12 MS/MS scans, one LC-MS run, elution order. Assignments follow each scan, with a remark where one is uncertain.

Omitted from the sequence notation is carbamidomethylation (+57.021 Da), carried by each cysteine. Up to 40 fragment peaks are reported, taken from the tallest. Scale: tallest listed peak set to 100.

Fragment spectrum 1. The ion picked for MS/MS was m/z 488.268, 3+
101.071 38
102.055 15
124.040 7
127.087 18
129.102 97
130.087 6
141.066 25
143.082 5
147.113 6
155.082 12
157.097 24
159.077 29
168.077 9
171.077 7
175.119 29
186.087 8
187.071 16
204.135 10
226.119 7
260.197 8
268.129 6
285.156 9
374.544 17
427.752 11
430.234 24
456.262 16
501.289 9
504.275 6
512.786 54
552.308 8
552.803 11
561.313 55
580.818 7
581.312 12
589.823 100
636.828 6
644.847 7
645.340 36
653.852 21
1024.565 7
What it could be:
1) GVQGPP(ox)GPAGKP(ox)GRR, probability 0.75
2) something else, probability 0.25
Fragment assignments:
* 175.12 = y1
* 501.29 = y4
* 427.75 = y8^2
* 456.26 = y9^2
* 1024.57 = y10
* 512.79 = y10^2
* 561.31 = y11^2
* 589.82 = y12^2
* 653.85 = y13^2
* 157.10 = b2
* 285.16 = b3
* 644.85 = b14^2
* 504.28 = y10-17^2
* 552.80 = y11-17^2
* 581.31 = y12-17^2
* 645.34 = y13-17^2
* 268.13 = b3-17
* 129.10 = a2
* 127.09 = internal GP-28
* 143.08 = internal P(ox)G-28
* 155.08 = internal GP
* 171.08 = internal P(ox)G
* 186.09 = internal QG
* 226.12 = internal GPA
* 101.07 = imm(Q)

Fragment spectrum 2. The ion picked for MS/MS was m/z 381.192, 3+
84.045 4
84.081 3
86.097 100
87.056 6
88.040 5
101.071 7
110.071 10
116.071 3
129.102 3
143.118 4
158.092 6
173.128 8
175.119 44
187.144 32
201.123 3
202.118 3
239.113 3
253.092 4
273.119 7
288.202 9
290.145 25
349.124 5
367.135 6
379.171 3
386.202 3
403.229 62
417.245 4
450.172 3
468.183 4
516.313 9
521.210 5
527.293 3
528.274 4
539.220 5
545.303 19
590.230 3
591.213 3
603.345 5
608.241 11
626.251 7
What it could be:
1) N(deam)NHTASILDR, probability 0.80
2) NN(deam)HTASILDR, probability 0.20
The peaks do not settle the modification site.
Fragment assignments, taking the likeliest candidate:
* 175.12 = y1
* 290.15 = y2
* 403.23 = y3
* 202.12 = y3^2
* 516.31 = y4
* 603.35 = y5
* 367.14 = b3
* 468.18 = b4
* 539.22 = b5
* 626.25 = b6
* 158.09 = y1-17
* 273.12 = y2-17
* 386.20 = y3-17
* 349.12 = b3-18
* 450.17 = b4-18
* 521.21 = b5-18
* 608.24 = b6-18
* 88.04 = a1
* 173.13 = internal SI-28
* 201.12 = internal SI
* 239.11 = internal HT
* 86.10 = imm(L/I)
* 87.06 = imm(N)
* 110.07 = imm(H)

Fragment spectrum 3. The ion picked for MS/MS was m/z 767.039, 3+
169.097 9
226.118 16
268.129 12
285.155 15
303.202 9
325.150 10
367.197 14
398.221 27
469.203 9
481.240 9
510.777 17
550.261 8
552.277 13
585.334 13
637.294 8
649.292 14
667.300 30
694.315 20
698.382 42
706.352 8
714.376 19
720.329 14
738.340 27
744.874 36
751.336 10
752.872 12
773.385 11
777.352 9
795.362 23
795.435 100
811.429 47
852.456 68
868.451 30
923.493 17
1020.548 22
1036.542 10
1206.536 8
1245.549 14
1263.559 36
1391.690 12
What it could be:
1) GEGGPP(ox)GVAGP(ox)P(ox)GGSGPAGPP(ox)GPQGVK, probability 0.25
2) GEGGPP(ox)GVAGPP(ox)GGSGP(ox)AGPP(ox)GPQGVK, probability 0.10
3) something else, probability 0.65
The peaks do not settle the modification site.
Fragment assignments, taking the likeliest candidate:
* 303.20 = y3
* 585.33 = y6
* 698.38 = y7
* 795.44 = y8
* 398.22 = y8^2
* 852.46 = y9
* 923.49 = y10
* 1020.55 = y11
* 510.78 = y11^2
* 1391.69 = y16
* 752.87 = y17^2
* 667.30 = b8
* 738.34 = b9
* 795.36 = b10
* 649.29 = b8-18
* 720.33 = b9-18
* 777.35 = b10-18
* 169.10 = internal PA
* 226.12 = internal PQ
* 268.13 = internal GPP(ox)
* 285.16 = internal QGV
* 325.15 = internal GGPP(ox)
* 367.20 = internal PP(ox)GV
* 469.20 = internal P(ox)GGSGP
* 550.26 = internal PP(ox)GPQG
* 552.28 = internal P(ox)GPQGV

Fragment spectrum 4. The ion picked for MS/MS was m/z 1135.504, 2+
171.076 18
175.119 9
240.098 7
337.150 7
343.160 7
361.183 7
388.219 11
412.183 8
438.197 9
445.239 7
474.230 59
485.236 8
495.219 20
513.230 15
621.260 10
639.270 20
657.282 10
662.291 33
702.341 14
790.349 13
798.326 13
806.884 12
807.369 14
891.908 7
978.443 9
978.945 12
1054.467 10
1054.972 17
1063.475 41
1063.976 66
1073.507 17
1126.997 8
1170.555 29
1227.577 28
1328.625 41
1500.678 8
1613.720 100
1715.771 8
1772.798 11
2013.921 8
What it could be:
1) GSP(ox)GPSGTP(ox)GDTGPP(ox)GLQGMP(ox)GER, probability 0.75
2) something else, probability 0.25
Fragment assignments:
* 175.12 = y1
* 361.18 = y3
* 474.23 = y4
* 662.29 = y6
* 790.35 = y7
* 1073.51 = y10
* 1170.56 = y11
* 1227.58 = y12
* 1328.63 = y13
* 1500.68 = y15
* 1613.72 = y16
* 807.37 = y16^2
* 978.44 = y20^2
* 1063.48 = y22^2
* 412.18 = b5
* 657.28 = b8
* 1054.47 = y22-18^2
* 1054.97 = y22-17^2
* 240.10 = b3-18
* 639.27 = b8-18
* 1127.00 = precursor-17^2
* 171.08 = internal P(ox)G
* 343.16 = internal PSGT
* 513.23 = internal P(ox)GPSGT
* 978.95 = y20^2 M+1
* 1063.98 = y22^2 M+1

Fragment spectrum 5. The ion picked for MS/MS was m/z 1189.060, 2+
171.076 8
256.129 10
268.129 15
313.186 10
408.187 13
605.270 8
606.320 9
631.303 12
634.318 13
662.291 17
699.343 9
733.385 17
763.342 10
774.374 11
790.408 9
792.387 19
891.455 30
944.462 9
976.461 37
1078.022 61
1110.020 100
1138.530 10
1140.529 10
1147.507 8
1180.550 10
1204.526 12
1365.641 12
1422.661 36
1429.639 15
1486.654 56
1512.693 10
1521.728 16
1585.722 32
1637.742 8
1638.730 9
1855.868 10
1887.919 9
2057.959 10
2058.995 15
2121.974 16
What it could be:
1) TGPP(ox)GPP(ox)GVVGPQGPTGETGPM(ox)GER, probability 0.40
2) TGPP(ox)GPP(ox)GVVGPQGPTGETGP(ox)MGER, probability 0.30
3) something else, probability 0.30
The peaks do not settle the modification site.
Fragment assignments, taking the likeliest candidate:
* 605.27 = y5
* 662.29 = y6
* 763.34 = y7
* 1147.51 = y11
* 1204.53 = y12
* 1429.64 = y14
* 1486.65 = y15
* 1585.72 = y16
* 976.46 = y20^2
* 2121.97 = y22
* 1110.02 = y23^2
* 1138.53 = y24^2
* 256.13 = b3
* 792.39 = b9
* 891.46 = b10
* 699.34 = y7-64
* 1140.53 = y12-64
* 1365.64 = y14-64
* 1422.66 = y15-64
* 1521.73 = y16-64
* 1887.92 = y20-64
* 944.46 = y20-64^2
* 1078.02 = y23-64^2
* 408.19 = b5-18
* 774.37 = b9-18
* 1180.55 = precursor-17^2
* 171.08 = internal P(ox)G
* 268.13 = internal GPP(ox)
* 313.19 = internal GVVG

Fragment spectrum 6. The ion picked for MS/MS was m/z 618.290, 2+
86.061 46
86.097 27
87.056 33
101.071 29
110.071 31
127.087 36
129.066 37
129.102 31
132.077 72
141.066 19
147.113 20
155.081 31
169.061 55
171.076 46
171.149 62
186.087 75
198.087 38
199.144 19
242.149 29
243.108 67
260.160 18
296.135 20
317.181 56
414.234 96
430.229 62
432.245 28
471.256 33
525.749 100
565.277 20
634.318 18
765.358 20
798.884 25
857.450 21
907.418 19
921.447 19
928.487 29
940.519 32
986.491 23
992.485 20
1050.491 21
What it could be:
1) GQP(ox)GVM(ox)GFP(ox)GP(ox)K, probability 0.70
2) something else, probability 0.30
Fragment assignments:
* 147.11 = y1
* 260.16 = y2
* 317.18 = y3
* 430.23 = y4
* 634.32 = y6
* 1050.49 = y10
* 525.75 = y10^2
* 186.09 = b2
* 129.10 = y1-18
* 242.15 = y2-18
* 986.49 = y10-64
* 169.06 = b2-17
* 101.07 = imm(Q)

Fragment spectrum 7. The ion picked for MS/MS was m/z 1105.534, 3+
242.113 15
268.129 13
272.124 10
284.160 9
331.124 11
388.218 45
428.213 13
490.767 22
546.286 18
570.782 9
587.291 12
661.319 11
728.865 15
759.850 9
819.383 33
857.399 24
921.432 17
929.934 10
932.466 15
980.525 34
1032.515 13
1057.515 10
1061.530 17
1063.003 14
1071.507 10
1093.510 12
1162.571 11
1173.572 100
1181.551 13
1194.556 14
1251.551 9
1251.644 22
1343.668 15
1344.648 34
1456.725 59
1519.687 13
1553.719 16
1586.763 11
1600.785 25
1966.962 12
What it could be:
1) GPEGPQGQRGETGPP(ox)GPVGSP(ox)GLP(ox)GAIGTDGTP(ox)GAK, probability 0.35
2) something else, probability 0.65
Fragment assignments:
* 388.22 = y4
* 546.29 = y6
* 661.32 = y7
* 819.38 = y9
* 932.47 = y10
* 1173.57 = y13
* 587.29 = y13^2
* 1343.67 = y15
* 1456.73 = y16
* 728.87 = y16^2
* 1600.79 = y18
* 1966.96 = y22
* 1032.52 = y23^2
* 1093.51 = b11
* 1194.56 = b12
* 759.85 = b16^2
* 929.93 = b20^2
* 1071.51 = b23^2
* 921.43 = b20-17^2
* 1063.00 = b23-17^2
* 242.11 = internal P(ox)GA
* 268.13 = internal GPP(ox)
* 272.12 = internal GTP(ox)
* 284.16 = internal P(ox)GL
* 331.12 = internal GTDG

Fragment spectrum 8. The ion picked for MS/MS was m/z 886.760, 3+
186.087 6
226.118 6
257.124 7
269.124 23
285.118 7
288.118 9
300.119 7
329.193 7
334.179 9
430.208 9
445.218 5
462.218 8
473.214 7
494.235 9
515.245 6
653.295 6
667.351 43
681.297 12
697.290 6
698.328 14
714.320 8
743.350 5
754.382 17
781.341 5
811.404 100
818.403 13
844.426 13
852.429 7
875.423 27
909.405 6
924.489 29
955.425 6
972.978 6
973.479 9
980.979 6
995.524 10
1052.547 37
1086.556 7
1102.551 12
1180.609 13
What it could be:
1) GFPGNPGAP(ox)GSP(ox)GPAGQQGAIGSP(ox)GPAGPR, probability 0.15
2) GFPGNP(ox)GAPGSP(ox)GPAGQQGAIGSP(ox)GPAGPR, probability 0.10
3) something else, probability 0.75
The peaks do not settle the modification site.
Fragment assignments, taking the likeliest candidate:
* 329.19 = y3
* 667.35 = y7
* 334.18 = y7^2
* 754.38 = y8
* 811.40 = y9
* 924.49 = y10
* 995.52 = y11
* 1052.55 = y12
* 1180.61 = y13
* 852.43 = y19^2
* 980.98 = y22^2
* 473.21 = b5
* 698.33 = b8
* 955.43 = b11
* 681.30 = b8-17
* 445.22 = a5
* 186.09 = internal GQ
* 226.12 = internal PGA
* 257.12 = internal QQ
* 269.12 = internal PGN
* 494.24 = internal PGNPGA

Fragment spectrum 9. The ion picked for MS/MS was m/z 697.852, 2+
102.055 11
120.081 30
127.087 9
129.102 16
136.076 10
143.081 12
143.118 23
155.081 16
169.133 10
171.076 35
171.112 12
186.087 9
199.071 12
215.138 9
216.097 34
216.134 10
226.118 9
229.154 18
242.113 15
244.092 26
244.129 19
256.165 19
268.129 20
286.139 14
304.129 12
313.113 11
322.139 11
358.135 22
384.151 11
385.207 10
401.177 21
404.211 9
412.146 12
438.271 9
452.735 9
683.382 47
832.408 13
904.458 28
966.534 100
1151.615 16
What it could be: none found

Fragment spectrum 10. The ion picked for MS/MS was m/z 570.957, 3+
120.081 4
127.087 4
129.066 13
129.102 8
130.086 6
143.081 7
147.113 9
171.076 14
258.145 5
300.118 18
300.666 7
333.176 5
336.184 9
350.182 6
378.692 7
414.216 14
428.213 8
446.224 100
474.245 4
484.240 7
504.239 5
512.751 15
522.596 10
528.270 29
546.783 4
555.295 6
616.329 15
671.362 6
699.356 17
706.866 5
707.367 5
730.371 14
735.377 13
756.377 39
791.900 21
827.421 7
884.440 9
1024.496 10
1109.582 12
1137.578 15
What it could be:
1) GAP(ox)GFRGPAGPNGIP(ox)GEK, probability 0.90
Fragment assignments:
* 147.11 = y1
* 333.18 = y3
* 446.22 = y4
* 616.33 = y6
* 730.37 = y7
* 706.87 = y14^2
* 735.38 = y15^2
* 791.90 = y16^2
* 528.27 = y16^3
* 129.07 = b2
* 756.38 = b8
* 378.69 = b8^2
* 827.42 = b9
* 884.44 = b10
* 129.10 = y1-18
* 130.09 = y1-17
* 258.15 = y2-18
* 428.21 = y4-18
* 143.08 = internal P(ox)G-28
* 171.08 = internal P(ox)G
* 300.12 = internal P(ox)GE
* 474.25 = internal P(ox)GFR
* 120.08 = imm(F)
* 707.37 = y14^2 M+1

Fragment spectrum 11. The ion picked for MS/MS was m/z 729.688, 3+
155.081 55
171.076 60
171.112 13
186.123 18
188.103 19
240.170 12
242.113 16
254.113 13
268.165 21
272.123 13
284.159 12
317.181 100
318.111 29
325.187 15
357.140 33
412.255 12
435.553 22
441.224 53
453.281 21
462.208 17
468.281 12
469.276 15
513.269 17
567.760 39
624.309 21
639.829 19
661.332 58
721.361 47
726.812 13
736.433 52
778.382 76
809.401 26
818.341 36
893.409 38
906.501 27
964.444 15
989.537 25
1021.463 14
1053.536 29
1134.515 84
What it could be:
1) GPLGKP(ox)GLP(ox)GM(ox)P(ox)GADGPP(ox)GHP(ox)GK, probability 0.70
2) something else, probability 0.30
Fragment assignments:
* 317.18 = y3
* 624.31 = y6
* 721.36 = y7
* 778.38 = y8
* 893.41 = y9
* 964.44 = y10
* 1021.46 = y11
* 1134.52 = y12
* 567.76 = y12^2
* 155.08 = b2
* 268.17 = b3
* 325.19 = b4
* 453.28 = b5
* 736.43 = b8
* 906.50 = b10
* 1053.54 = b11
* 186.12 = y2-18
* 989.54 = b11-64
* 240.17 = a3
* 171.08 = internal P(ox)G
* 171.11 = internal LG
* 242.11 = internal P(ox)GA
* 284.16 = internal P(ox)GL
* 318.11 = internal P(ox)GM(ox)
* 357.14 = internal P(ox)GAD
* 412.26 = internal LGKP(ox)

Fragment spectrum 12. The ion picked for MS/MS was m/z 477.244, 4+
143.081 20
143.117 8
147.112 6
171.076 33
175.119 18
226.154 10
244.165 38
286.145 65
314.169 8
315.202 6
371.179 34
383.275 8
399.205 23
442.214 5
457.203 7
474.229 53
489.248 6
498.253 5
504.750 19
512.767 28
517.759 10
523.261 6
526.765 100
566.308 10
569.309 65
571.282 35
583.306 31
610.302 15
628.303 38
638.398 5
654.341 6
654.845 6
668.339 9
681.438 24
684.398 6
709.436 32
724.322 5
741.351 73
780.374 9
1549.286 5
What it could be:
1) RGARGEP(ox)GPTGLP(ox)GPP(ox)GER, probability 0.70
2) something else, probability 0.30
Fragment assignments:
* 175.12 = y1
* 474.23 = y4
* 571.28 = y5
* 286.15 = y5^2
* 628.30 = y6
* 741.35 = y7
* 371.18 = y7^2
* 314.17 = b6^2
* 399.21 = b8^2
* 498.25 = b10^2
* 526.77 = b11^2
* 583.31 = b12^2
* 668.34 = b14^2
* 457.20 = y4-17
* 724.32 = y7-17
* 610.30 = b6-17
* 780.37 = b8-17
* 489.25 = b10-18^2
* 517.76 = b11-18^2
* 143.08 = internal P(ox)G-28
* 171.08 = internal P(ox)G

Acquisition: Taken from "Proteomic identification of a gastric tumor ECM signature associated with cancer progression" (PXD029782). The sample was prepared from Homo sapiens. The study characterizes the extracellular matrix proteome of human gastric mucosa to find ECM remodeling linked to gastric cancer. Tissue from nine gastric adenocarcinoma patients (tumor, normal mucosa about 1 cm away and normal mucosa about 5 cm away) was decellularized and analysed by label-free quantitative proteomics. Experimental condition: material: normal distant gastric mucosa ECM (decellularized); clinical group: gastric adenocarcinoma patient. Proteins were proteolysed with trypsin. Mass spectrometer: Q Exactive. Fragmentation method: HCD.